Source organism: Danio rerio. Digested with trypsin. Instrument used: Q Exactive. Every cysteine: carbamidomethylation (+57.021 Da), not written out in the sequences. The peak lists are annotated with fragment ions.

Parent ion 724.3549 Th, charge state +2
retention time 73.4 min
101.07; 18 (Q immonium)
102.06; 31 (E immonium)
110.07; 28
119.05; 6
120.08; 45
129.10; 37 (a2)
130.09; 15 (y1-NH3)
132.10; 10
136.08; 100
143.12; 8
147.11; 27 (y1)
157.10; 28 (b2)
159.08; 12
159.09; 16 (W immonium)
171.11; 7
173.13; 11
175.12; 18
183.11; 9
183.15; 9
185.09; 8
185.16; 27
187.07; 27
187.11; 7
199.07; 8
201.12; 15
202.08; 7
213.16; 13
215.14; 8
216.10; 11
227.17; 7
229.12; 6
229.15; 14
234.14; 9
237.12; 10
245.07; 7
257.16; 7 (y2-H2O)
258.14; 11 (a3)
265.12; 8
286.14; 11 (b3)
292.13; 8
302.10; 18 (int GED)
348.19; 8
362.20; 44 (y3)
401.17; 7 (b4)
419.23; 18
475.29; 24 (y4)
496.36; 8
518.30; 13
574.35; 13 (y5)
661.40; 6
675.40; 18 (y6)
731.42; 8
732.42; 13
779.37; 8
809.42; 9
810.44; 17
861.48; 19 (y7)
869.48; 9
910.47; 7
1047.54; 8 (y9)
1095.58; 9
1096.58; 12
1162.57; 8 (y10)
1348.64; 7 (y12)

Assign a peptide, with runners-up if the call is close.
VGEDGEWTVISQK - 99%